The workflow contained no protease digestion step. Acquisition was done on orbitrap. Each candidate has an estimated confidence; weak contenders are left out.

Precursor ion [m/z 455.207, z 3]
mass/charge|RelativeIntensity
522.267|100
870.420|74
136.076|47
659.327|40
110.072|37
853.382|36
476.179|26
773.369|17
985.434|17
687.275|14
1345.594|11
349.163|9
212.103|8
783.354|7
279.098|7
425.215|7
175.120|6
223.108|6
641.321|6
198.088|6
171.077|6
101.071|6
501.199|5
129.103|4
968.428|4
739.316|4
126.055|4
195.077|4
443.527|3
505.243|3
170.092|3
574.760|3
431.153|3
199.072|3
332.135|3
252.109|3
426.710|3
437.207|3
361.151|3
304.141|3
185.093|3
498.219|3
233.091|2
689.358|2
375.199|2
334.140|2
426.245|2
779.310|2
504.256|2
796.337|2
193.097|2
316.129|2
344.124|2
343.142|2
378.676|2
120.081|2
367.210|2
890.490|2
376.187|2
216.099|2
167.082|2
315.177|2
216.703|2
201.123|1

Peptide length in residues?
11 residues long.

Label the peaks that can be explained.
175.120 -> y1 +R, 425.215 -> y3 +SY, 522.267 -> y4 +P, 659.327 -> y5 +H, 773.369 -> y6 +N, 870.420 -> y7 +P, 574.760 -> y9(2+) +YD, 216.099 -> b2 +QS, 504.256 -> y4-H2O, 505.243 -> y4-NH3, 641.321 -> y5-H2O, 378.676 -> y6-NH3(2+), 426.710 -> y7-H2O(2+), 968.428 -> y8-NH3, 198.088 -> b2-H2O, 199.072 -> b2-NH3, 361.151 -> b3-H2O, 476.179 -> b4-H2O, 687.275 -> b6-H2O, 101.071 -> a1, 167.082 -> int. PS-H2O, 185.093 -> int. PS, 212.103 -> int. PN, 252.109 -> int. NH, 279.098 -> int. YD, 349.163 -> int. PNH, 110.072 -> immonium H, 136.076 -> immonium Y

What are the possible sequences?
{"QSYDPNHPSYR": 0.99}

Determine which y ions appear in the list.
y1, y3, y4, y5, y6, y7 and y9.

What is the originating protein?
Zinc finger protein 609 (ZNF609, O15014), residues 1235 to 1245.